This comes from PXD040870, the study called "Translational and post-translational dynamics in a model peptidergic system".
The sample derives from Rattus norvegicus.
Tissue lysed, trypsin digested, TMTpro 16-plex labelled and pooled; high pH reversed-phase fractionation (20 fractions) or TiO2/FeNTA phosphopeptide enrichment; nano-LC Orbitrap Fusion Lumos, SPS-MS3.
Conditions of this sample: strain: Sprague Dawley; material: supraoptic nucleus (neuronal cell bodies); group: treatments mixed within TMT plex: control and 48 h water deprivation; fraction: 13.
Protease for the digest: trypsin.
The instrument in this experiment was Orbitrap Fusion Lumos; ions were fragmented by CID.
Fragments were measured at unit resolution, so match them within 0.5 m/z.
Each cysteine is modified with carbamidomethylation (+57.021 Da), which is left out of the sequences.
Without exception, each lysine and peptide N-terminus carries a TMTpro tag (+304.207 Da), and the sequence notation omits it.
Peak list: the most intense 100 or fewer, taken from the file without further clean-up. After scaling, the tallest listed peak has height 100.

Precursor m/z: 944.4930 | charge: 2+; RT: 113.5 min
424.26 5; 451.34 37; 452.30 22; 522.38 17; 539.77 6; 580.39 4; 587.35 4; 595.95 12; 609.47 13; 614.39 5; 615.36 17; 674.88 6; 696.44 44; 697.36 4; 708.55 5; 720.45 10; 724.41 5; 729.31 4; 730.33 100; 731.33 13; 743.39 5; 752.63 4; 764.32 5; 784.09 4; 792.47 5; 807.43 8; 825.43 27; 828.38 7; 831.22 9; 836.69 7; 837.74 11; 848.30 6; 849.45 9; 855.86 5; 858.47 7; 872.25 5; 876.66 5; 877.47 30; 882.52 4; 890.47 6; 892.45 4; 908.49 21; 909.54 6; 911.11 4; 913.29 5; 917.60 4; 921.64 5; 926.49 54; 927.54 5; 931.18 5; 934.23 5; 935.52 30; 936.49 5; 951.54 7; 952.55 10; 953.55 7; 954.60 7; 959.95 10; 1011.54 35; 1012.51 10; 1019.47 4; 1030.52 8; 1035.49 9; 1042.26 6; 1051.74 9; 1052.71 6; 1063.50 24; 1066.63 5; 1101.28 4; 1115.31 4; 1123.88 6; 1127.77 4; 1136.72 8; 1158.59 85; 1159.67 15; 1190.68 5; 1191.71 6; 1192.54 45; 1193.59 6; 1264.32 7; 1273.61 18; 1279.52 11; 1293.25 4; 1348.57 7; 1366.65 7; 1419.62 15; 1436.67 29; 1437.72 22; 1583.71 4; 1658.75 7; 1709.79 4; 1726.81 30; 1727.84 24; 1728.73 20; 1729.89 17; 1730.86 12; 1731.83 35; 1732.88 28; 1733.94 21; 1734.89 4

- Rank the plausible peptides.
  FYDFWESSAK
Posterior probability: 0.99

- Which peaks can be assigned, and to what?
  451.34: y1
522.38: y2
609.47: y3
696.44: y4
825.43: y5
1011.54: y6
1158.59: y7
1273.61: y8
1436.67: y9
452.30: b1
615.36: b2
730.33: b3
877.47: b4
1063.50: b5
1192.54: b6
1279.52: b7
1366.65: b8
807.43: y5-H2O
1348.57: b8-H2O
1419.62: b9-H2O
424.26: a1
587.35: a2
849.45: a4
1035.49: a5
935.52: prec-H2O²⁺
697.36: y4 iso1
731.33: b3 iso1
1012.51: y6 iso1
1159.67: y7 iso1
1193.59: b6 iso1